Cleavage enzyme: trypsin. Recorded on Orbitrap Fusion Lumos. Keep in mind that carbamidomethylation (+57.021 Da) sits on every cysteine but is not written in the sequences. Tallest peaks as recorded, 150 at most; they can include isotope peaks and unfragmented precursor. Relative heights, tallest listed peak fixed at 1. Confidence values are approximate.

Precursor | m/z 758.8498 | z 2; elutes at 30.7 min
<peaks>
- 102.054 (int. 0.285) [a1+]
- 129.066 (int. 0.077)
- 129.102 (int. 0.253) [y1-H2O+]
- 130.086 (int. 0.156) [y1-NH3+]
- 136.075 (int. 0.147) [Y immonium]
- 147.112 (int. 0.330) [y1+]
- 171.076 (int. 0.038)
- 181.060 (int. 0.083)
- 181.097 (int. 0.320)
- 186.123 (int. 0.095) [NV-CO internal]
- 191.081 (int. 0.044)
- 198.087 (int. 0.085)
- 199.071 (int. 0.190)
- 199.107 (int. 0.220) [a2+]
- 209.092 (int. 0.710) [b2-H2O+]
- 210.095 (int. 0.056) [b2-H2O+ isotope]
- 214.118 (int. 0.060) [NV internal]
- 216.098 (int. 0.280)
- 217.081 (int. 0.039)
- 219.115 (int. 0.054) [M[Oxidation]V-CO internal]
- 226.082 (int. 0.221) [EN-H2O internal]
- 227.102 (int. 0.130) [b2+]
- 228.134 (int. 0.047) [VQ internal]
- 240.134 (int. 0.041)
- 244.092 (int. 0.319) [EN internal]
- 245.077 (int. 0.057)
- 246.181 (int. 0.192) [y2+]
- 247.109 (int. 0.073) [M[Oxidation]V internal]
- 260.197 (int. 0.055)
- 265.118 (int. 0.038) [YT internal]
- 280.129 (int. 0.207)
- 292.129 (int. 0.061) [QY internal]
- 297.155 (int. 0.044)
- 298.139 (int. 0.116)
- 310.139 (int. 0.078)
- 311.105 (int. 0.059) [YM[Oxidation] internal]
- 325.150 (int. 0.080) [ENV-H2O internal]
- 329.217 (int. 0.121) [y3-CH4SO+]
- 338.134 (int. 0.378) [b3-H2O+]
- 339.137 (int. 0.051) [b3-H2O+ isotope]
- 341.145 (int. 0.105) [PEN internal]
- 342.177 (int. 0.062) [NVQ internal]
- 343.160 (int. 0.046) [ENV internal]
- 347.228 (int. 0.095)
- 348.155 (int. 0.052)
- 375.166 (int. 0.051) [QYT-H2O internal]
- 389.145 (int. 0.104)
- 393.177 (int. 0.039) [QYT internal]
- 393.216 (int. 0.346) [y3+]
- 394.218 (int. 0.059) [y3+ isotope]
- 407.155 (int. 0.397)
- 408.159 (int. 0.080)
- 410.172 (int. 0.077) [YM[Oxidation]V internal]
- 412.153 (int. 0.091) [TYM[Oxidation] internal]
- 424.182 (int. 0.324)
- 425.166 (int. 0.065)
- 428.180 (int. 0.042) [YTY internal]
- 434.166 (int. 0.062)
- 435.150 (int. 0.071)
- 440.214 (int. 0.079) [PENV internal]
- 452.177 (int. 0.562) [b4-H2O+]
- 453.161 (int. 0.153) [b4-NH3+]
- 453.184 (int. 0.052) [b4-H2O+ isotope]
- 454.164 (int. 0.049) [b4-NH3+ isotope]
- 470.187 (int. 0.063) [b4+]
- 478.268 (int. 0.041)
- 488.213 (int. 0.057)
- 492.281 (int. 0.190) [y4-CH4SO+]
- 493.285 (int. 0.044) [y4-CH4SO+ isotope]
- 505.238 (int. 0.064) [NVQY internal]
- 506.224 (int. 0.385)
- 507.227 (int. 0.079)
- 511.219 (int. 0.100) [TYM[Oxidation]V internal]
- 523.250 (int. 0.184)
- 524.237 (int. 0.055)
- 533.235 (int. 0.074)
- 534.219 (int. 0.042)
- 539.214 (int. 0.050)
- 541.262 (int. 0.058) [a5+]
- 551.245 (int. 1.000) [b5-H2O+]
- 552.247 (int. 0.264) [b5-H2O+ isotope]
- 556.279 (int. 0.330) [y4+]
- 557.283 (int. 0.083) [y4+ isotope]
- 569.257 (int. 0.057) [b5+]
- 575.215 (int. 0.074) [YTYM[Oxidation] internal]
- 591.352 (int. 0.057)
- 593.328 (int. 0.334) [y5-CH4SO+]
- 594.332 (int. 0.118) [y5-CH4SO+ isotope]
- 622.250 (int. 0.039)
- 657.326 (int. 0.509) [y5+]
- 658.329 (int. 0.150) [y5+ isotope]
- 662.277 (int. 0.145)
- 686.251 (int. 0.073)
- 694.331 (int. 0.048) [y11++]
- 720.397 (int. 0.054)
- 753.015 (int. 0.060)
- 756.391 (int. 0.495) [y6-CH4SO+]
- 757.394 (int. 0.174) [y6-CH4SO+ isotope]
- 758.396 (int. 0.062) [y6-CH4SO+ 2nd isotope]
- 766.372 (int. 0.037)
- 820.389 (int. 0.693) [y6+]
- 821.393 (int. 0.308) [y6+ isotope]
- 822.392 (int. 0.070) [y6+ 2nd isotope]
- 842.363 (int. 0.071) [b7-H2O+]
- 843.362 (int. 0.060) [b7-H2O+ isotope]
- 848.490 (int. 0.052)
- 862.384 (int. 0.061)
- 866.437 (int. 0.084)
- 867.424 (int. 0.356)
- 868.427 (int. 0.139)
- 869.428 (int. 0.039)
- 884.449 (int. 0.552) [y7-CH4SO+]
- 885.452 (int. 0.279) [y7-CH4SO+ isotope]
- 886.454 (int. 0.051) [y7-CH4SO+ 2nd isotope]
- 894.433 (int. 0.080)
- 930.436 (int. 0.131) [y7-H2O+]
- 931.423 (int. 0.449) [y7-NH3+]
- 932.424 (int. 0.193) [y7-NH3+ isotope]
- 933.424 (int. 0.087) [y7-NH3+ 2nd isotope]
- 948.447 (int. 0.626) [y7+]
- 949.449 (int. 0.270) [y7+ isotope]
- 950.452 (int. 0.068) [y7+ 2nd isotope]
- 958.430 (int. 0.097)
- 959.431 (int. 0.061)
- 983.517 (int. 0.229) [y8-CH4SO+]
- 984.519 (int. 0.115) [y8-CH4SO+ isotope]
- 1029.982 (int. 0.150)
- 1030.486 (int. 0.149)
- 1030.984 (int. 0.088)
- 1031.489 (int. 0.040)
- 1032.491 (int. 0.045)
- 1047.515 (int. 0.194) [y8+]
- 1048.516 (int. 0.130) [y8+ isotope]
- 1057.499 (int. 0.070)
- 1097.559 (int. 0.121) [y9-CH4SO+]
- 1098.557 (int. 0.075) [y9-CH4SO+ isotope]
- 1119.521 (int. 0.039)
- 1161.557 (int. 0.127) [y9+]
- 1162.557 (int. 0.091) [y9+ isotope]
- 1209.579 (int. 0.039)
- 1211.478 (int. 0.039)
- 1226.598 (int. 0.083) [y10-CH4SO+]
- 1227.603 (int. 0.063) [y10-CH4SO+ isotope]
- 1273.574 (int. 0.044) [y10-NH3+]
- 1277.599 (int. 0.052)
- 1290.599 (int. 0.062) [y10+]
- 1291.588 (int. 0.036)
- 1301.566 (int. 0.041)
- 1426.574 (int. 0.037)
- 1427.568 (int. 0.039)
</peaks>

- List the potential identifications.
  1) EPENVQYTYM[Oxidation]VK (99%)
Looks chimeric with: TNSESDREYTNEKELMSLK, charge 3, m/z 758.69; its peaks: 216.098: b2+, 260.197: y2+, 347.228: y3+, 478.268: y4+, 591.352: y5+, 720.397: y6+, 848.490: y7+, 1426.574: b12+